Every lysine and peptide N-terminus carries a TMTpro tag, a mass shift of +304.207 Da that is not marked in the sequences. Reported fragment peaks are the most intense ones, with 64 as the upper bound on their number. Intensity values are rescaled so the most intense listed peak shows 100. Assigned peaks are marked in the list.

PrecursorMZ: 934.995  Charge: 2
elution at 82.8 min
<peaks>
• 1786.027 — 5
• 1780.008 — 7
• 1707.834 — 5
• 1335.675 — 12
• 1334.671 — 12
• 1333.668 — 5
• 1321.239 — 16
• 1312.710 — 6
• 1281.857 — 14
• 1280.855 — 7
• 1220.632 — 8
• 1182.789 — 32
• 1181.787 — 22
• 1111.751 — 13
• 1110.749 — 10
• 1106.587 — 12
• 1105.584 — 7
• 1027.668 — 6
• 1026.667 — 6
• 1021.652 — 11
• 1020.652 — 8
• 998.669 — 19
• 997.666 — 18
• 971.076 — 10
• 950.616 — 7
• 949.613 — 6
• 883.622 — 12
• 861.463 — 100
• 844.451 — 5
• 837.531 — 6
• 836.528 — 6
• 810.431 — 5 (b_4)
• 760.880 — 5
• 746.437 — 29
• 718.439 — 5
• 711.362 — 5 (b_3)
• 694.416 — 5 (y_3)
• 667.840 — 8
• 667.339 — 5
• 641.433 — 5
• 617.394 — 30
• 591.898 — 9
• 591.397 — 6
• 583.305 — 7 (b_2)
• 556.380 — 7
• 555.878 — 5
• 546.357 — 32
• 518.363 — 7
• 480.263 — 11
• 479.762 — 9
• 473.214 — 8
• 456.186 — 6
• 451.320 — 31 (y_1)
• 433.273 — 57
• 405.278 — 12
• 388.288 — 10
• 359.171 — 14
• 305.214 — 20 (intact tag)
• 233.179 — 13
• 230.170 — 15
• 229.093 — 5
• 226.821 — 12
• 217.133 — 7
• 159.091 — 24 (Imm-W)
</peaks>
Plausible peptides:
#1 YDQVMSFGWK	good, 90%
Formula: C75[13C]14H131N15[15N]4O22S
Calculated mass: 1867.9788 Da
Cleavages seen: 5 of 9

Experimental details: Proteolysis: trypsin. Note that the instrument was Orbitrap Fusion Lumos.